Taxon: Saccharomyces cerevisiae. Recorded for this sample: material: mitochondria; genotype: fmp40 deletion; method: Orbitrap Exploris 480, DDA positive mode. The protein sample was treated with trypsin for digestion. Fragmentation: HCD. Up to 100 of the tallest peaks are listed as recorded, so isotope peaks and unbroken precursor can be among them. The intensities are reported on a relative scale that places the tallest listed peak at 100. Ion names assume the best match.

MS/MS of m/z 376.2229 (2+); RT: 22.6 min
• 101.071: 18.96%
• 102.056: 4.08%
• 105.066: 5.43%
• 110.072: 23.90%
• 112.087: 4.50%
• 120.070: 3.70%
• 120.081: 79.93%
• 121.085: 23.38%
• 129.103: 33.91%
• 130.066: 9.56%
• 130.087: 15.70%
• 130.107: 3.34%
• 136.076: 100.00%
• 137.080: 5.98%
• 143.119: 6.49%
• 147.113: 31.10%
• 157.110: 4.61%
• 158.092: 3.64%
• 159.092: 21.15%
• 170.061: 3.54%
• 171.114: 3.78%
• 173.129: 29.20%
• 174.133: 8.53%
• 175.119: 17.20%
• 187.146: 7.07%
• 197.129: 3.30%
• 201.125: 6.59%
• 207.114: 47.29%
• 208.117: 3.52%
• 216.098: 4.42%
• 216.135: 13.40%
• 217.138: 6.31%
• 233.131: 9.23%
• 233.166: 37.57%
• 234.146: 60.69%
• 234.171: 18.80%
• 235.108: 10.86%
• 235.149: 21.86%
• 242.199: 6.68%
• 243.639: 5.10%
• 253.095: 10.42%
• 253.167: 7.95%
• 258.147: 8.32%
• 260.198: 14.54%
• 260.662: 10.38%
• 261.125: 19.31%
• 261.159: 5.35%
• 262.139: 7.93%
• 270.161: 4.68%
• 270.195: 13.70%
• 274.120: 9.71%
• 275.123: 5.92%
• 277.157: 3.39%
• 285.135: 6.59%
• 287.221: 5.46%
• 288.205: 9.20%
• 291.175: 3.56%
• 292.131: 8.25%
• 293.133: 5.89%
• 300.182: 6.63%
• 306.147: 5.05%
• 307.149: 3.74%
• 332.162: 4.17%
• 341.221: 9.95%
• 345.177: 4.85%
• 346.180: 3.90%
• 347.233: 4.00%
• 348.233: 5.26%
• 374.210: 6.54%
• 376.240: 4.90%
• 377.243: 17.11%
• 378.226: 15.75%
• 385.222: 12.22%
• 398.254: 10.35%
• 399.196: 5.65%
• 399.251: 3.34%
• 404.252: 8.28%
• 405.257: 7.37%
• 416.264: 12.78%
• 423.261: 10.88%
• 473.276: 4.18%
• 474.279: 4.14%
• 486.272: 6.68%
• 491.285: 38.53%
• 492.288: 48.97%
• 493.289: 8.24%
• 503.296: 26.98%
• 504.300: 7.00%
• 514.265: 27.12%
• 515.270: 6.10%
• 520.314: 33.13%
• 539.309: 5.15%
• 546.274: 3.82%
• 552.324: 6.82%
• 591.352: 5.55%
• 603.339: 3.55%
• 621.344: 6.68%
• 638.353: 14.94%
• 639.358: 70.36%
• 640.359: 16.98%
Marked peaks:
ion	m/z
immonium F	120.081
y1-H2O+	129.103
y1-NH3+	130.087
y1-H2O+ isotope	130.107
y1+	147.113
y2-H2O+	216.135
a2+	233.166
y2+	234.146
y2+ isotope	235.149
internal SGI	258.147
b2+	261.159
internal FSG-H2O	274.120
internal FSG	292.131
internal SGIS	345.177
y3+	347.233
y4+	404.252
y5-H2O+	473.276
y5+	491.285
y6+	638.353
Suggested sequence: IFSGISK, probability 0.99
PTMs: none | Calculated monoisotopic mass: 750.4276 Da | Backbone bonds with an ion: 6 of 6 | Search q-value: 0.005 | From protein: Small ribosomal subunit protein mS42 (RSM26, P47141) | Protein positions: 260-266 | Residues whose order the peaks leave open: none